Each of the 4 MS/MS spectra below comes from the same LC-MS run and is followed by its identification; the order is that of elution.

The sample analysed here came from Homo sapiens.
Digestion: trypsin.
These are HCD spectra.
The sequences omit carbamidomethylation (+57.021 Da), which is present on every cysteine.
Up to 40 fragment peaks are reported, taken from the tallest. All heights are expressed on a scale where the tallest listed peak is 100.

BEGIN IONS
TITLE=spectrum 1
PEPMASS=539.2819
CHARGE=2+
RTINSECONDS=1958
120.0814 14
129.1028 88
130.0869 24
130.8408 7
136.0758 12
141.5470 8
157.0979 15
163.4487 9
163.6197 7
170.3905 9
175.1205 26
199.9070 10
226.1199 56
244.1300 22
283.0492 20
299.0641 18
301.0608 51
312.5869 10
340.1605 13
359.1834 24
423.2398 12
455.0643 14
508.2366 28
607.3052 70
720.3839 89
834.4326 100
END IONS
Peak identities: 175.1205 [y1 +R], 508.2366 [y3 +M[+15.9949]W], 607.3052 [y4 +V], 720.3839 [y5 +L], 834.4326 [y6 +N], 244.1300 [b2 +DK], 359.1834 [b6++], 226.1199 [b2-H2O], 340.1605 [b3-H2O]
Best match: DKNLVM[+15.9949]WR - confident, 99%
Mods: oxidation on M6; Precursor mass error: +5.1 ppm; Bond coverage: 6 of 7; Species: Homo sapiens

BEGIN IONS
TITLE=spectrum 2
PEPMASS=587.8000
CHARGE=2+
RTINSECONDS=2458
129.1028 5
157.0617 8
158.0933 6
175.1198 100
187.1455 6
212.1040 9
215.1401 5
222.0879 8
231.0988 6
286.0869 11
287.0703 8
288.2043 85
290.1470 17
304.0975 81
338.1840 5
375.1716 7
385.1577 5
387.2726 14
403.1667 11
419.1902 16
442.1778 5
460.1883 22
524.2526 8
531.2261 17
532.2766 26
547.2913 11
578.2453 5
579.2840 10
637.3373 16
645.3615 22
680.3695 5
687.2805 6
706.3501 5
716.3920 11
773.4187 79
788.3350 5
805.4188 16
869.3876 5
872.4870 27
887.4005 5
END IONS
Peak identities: 175.1198 [y1 +R], 290.1470 [y2 +D], 419.1902 [y3 +E], 532.2766 [y4 +L], 645.3615 [y5 +L], 716.3920 [y6 +A], 773.4187 [y7 +G], 872.4870 [y8 +V], 158.0933 [y1-NH3], 286.0869 [b2-NH3], 385.1577 [b3-NH3], 442.1778 [b4-NH3], 579.2840 [p-NH3++]
Best match: [+43.0058]-QMVGALLEDR - confident, 99%
Mods: carbamylation on the N-terminus; Precursor mass error: +3.6 ppm; Bond coverage: 8 of 9; Species: Homo sapiens

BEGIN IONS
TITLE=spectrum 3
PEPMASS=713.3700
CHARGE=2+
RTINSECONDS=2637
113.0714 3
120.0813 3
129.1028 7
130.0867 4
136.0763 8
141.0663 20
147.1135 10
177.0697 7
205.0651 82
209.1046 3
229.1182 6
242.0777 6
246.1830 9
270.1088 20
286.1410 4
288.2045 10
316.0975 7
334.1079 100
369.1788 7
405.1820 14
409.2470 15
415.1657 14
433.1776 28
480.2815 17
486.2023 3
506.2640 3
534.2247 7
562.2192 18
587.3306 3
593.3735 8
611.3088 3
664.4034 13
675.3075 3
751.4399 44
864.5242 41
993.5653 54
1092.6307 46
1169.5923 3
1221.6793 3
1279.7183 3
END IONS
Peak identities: 147.1135 [y1 +K], 246.1830 [y2 +V], 409.2470 [y3 +Y], 480.2815 [y4 +A], 593.3735 [y5 +L], 664.4034 [y6 +A], 751.4399 [y7 +S], 864.5242 [y8 +I], 993.5653 [y9 +E], 1092.6307 [y10 +V], 1221.6793 [y11 +E], 205.0651 [b2 +M[+15.9949]G], 334.1079 [b3 +E], 433.1776 [b4 +V], 562.2192 [b5 +E], 675.3075 [b6 +I], 129.1028 [y1-H2O], 130.0867 [y1-NH3], 141.0663 [b2-CH4SO], 270.1088 [b3-CH4SO], 316.0975 [b3-H2O], 369.1788 [b4-CH4SO], 415.1657 [b4-H2O], 611.3088 [b6-CH4SO], 177.0697 [a2], 405.1820 [a4], 534.2247 [a5], 229.1182 [internal EV], 286.1410 [internal GEV], 136.0763 [imm. Y]
Best match: M[+15.9949]GEVEISALAYVK - confident, 99%
Mods: oxidation on M1; Precursor mass error: +2.3 ppm; Bond coverage: 11 of 12; Species: Homo sapiens

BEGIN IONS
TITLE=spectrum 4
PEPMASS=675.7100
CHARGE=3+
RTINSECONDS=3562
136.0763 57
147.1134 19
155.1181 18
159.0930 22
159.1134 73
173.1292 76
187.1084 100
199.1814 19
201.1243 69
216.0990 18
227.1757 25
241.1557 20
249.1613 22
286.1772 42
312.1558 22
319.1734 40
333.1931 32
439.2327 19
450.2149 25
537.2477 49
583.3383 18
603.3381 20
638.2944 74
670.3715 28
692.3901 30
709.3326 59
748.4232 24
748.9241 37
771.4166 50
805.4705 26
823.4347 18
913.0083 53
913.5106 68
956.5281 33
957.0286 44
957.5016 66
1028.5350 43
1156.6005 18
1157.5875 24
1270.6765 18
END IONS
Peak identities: 147.1134 [y1 +K], 333.1931 [y2 +W], 583.3383 [y4 +HL], 670.3715 [y5 +S], 771.4166 [y6 +T], 957.5016 [y7 +W], 1028.5350 [y8 +A], 1157.5875 [y9 +Q[+0.9840]], 1270.6765 [y10 +L], 748.9241 [y12++ +IL], 805.4705 [y13++ +L], 913.0083 [y15++ +SQ], 956.5281 [y16++ +S], 201.1243 [b2 +LS], 173.1292 [a2], 199.1814 [internal LI-CO], 216.0990 [internal SQ], 227.1757 [internal LI], 439.2327 [internal TSHL], 159.0930 [imm. W], 913.5106 [y15++ isotope], 957.0286 [y16++ isotope]
Best match: LSSQLILLQ[+0.9840]AWTSHLWK - confident, 98%
Mods: deamidation on Q9; Precursor mass error: -0.7 ppm; Bond coverage: 13 of 16; Species: Homo sapiens